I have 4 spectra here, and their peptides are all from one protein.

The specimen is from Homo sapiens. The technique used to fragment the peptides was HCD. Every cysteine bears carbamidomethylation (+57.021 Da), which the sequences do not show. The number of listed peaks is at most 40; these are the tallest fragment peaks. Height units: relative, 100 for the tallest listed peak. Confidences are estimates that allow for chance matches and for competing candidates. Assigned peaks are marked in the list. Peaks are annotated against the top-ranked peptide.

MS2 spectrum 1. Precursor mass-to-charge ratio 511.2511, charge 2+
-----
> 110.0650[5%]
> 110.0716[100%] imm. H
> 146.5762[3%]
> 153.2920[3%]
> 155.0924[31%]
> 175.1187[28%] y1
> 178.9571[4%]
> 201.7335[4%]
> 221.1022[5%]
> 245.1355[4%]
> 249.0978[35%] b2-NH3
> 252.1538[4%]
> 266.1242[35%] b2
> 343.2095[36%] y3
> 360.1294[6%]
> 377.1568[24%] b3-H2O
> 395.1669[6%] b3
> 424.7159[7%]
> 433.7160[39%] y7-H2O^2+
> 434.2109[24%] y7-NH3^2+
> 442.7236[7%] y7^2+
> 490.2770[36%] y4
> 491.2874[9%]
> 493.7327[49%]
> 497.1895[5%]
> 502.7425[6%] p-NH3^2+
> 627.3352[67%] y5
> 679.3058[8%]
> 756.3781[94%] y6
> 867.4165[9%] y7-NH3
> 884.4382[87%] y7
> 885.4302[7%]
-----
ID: HQEHFPAR
Probability: 0.99

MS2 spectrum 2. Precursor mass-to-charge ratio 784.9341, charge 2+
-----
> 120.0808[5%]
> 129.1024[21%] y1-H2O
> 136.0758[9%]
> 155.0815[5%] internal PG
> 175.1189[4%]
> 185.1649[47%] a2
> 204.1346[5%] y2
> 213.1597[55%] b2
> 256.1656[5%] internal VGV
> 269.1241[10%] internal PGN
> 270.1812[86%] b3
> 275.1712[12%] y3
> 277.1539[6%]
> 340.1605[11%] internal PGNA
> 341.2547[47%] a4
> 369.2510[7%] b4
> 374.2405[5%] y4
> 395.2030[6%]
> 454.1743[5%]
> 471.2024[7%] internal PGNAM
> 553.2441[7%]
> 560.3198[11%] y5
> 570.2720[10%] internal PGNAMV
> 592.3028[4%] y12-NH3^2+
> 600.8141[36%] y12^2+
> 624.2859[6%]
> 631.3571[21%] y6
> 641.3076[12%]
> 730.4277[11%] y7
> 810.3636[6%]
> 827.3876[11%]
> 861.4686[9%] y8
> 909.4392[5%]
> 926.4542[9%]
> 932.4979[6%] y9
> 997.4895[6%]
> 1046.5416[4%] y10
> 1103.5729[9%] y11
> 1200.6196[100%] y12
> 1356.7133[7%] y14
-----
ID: LVGVPGNAMVAWVAGK
Probability: 0.99

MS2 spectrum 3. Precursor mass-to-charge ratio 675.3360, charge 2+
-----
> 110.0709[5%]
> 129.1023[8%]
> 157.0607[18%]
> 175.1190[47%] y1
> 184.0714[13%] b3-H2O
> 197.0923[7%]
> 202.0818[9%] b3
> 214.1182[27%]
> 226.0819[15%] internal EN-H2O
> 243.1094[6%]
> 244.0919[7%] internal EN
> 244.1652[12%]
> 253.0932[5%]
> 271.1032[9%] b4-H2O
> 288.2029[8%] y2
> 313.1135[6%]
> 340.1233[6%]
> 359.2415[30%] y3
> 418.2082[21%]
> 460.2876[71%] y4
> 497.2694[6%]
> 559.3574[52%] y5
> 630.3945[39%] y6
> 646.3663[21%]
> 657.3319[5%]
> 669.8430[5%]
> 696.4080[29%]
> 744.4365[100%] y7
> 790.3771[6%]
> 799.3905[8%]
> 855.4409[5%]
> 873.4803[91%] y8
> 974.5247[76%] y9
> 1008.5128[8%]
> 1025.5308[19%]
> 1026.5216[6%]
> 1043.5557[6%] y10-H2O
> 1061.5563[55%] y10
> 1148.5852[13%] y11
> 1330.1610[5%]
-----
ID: GGSSSTENAVTAIR
Probability: 0.99

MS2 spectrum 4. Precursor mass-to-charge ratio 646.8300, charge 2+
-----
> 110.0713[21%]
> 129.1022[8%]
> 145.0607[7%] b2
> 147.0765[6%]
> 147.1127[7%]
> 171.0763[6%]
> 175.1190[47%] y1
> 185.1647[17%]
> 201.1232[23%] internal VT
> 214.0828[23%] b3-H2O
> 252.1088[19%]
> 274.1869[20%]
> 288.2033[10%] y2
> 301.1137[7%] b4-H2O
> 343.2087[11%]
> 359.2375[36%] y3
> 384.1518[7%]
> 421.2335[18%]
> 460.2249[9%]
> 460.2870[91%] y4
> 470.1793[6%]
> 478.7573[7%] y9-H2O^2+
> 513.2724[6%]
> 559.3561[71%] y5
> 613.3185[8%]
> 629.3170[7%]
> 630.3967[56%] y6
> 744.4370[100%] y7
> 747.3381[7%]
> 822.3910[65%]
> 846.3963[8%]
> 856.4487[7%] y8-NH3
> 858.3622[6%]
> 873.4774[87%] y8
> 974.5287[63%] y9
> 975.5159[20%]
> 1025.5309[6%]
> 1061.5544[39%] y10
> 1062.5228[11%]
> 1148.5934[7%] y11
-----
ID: GSSSTENAVTAIR
Probability: 0.90

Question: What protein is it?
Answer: C5a anaphylatoxin chemotactic receptor 2 (C5AR2, Q9P296).

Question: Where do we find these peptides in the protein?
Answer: LVGVPGNAMVAWVAGK (47-62), HQEHFPAR (176-183), GGSSSTENAVTAIR (191-204), GSSSTENAVTAIR (192-204).

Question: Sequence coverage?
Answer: 38 of 337 residues (11%).